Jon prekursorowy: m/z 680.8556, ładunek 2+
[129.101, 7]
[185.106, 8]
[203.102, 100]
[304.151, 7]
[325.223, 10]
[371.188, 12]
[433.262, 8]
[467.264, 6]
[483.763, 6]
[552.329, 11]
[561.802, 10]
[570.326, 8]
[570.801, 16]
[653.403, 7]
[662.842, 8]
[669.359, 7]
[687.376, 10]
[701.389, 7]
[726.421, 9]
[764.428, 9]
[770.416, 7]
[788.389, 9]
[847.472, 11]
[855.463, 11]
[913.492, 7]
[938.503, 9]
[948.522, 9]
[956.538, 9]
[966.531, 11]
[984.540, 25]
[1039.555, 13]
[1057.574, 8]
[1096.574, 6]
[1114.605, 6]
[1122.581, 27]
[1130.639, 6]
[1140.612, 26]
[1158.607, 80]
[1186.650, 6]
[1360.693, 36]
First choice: SSPVKAGVETTTPS 99%
Modified residues: none; Theoretical neutral mass: 1359.6882 Da; Error: +6.2 ppm; Explained intensity: 63%; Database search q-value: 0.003
Peaks accounted for: 203.102 y2, 304.151 y3, 325.223 int(PVK), 371.188 b4, 552.329 b6-H2O, 570.326 b6, 570.801 b12-H2O^2, 726.421 b8, 855.463 b9, 938.503 b10-H2O, 956.538 b10, 1039.555 b11-H2O, 1057.574 b11, 1140.612 b12-H2O, 1158.607 b12, 1186.650 y12, 1360.693 precursor

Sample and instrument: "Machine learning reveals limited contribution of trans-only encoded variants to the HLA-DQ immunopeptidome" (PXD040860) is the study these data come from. Origin (species): Homo sapiens. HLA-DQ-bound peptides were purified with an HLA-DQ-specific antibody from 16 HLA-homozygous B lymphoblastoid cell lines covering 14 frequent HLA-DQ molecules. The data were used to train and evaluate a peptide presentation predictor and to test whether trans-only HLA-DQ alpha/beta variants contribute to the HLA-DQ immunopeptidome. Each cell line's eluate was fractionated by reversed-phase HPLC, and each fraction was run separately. Recorded for this sample: run type: fraction series; strain: IHW09043; material: HLA-homozygous B lymphoblastoid cells; medium: RPMI with 15% fetal bovine serum and sodium pyruvate; extract: HLA-DQ-bound peptides (SPVL3 antibody affinity eluate); fraction: RP-HPLC fraction 15. Protease digestion: not performed. Instrument: TripleTOF 5600.